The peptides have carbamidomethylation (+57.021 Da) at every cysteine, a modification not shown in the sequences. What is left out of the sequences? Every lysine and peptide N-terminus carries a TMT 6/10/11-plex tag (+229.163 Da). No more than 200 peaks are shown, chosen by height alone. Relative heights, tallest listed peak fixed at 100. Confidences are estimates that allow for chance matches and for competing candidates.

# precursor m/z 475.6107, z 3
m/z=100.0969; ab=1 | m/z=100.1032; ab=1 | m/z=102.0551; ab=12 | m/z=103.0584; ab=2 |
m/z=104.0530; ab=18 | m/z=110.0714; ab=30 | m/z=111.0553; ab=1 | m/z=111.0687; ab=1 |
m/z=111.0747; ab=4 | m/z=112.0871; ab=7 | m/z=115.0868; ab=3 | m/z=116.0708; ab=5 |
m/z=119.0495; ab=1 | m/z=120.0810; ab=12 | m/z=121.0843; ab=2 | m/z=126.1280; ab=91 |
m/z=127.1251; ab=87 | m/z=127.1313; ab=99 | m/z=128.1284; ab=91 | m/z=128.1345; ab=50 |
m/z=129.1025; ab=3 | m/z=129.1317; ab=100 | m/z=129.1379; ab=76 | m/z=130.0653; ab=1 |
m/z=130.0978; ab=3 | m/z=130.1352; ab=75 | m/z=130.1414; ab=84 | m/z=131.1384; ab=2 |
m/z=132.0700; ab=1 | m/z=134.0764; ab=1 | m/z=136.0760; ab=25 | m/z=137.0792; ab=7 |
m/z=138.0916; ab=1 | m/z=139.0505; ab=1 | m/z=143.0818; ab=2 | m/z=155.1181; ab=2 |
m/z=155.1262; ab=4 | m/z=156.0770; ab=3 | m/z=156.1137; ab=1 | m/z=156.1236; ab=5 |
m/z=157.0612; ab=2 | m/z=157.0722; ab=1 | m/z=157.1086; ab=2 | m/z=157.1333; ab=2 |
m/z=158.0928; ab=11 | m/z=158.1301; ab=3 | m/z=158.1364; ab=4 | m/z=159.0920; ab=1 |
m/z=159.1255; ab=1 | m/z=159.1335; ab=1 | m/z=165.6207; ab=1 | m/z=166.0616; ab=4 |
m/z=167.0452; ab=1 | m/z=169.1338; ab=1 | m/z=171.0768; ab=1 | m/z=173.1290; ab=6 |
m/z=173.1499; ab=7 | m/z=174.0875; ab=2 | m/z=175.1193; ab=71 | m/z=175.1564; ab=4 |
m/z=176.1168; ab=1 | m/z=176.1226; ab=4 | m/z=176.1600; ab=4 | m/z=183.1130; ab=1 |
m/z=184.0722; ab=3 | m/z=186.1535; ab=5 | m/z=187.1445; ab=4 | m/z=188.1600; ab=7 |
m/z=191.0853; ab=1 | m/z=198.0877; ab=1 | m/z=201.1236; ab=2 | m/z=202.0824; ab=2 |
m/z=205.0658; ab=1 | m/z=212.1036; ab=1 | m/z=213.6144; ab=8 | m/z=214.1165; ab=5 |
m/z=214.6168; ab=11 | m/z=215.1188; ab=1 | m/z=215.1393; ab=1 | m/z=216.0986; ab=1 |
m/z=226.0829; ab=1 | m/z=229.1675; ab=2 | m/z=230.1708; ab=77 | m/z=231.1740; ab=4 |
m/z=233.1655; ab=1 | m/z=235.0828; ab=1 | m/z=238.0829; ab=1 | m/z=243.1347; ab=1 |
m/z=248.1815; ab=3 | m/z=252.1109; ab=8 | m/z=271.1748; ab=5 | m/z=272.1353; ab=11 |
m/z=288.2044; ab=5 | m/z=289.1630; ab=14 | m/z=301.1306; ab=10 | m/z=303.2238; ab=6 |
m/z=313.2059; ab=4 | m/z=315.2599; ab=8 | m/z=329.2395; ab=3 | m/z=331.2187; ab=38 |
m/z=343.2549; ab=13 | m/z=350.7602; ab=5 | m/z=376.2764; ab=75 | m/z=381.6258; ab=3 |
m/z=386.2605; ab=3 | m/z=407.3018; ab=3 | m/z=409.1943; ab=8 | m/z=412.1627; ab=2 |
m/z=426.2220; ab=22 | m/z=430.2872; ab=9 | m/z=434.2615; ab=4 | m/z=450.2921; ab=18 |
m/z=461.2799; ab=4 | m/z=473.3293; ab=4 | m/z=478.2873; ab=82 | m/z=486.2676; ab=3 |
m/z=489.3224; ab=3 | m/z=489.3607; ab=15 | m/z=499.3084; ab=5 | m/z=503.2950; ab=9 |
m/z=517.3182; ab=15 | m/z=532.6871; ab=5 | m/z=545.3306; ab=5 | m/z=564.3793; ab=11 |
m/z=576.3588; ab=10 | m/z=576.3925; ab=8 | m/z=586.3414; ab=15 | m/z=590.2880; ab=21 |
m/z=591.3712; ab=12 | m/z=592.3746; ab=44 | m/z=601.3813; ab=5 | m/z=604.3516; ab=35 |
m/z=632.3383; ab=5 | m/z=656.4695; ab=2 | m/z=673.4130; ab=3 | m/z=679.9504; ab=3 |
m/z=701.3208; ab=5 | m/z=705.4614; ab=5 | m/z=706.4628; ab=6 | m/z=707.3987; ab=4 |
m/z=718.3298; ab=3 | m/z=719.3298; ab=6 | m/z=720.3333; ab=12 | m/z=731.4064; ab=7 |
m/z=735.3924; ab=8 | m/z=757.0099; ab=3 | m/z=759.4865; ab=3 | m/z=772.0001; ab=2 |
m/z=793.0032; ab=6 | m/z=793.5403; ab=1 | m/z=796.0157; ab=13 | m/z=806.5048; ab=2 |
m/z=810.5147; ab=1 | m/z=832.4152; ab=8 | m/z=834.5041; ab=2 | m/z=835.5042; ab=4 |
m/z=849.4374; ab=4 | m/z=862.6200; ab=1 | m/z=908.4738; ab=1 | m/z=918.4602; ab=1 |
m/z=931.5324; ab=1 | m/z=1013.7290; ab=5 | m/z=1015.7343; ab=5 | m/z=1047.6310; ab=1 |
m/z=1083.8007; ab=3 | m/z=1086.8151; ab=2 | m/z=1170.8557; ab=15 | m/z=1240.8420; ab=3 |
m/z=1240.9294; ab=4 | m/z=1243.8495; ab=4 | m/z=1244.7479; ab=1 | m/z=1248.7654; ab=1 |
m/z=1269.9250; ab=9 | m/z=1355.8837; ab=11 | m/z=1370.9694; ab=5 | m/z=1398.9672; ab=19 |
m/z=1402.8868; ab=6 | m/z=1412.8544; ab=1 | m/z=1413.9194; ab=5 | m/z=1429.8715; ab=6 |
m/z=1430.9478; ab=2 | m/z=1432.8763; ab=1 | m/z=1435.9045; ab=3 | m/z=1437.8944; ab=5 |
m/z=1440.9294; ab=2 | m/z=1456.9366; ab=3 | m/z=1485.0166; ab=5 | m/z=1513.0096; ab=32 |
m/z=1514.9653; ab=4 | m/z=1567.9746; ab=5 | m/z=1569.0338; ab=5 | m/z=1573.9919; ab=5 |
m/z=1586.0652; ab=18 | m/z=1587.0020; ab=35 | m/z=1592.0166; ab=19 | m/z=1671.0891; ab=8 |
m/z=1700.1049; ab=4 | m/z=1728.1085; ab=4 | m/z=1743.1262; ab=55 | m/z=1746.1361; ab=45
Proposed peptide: LSSSMNSIK
Posterior probability: 99%
Monoisotopic mass: 1423.8110 Da
Mass error: -0.5 ppm
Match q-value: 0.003
Species: Homo sapiens
Order not shown by the fragments: none
Matched peaks: M immonium at 104.0530; tag reporter at 126.1280; tag reporter at 127.1251; tag reporter at 127.1313; tag reporter at 128.1284; tag reporter at 128.1345; tag reporter at 129.1317; tag reporter at 129.1379; tag reporter at 130.1352; tag reporter at 130.1414; tag reporter at 131.1384; tag ion at 230.1708; tag ion isotope at 231.1740; a1 at 315.2599; b1 at 343.2549; y1 at 376.2764; b2 at 430.2872; a3 at 489.3224; y2 at 489.3607; b3-H2O at 499.3084; b3 at 517.3182; a4 at 576.3588; y3 at 576.3925; b4-H2O at 586.3414; b4 at 604.3516; y4-NH3 at 673.4130; a5 at 707.3987; b5 at 735.3924; b6-NH3 at 832.4152; b6 at 849.4374; b7-H2O at 918.4602

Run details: In terms of species, the sample is from Homo sapiens. Conditions of this sample: strain: iPSC line with NKX2-1 GFP and SFTPC tdTomato reporters; material: iPSC-derived alveolar epithelial type 2 cells; genotype: doxycycline-inducible KRAS G12D in AAVS1; extract: whole proteome; tmt mix: doxycycline vs vehicle. The protease here was trypsin. Mass spectrometer used: Q Exactive HF-X. The peak lists were processed by MaxQuant, which moves fragments of known charge to their 1+ m/z.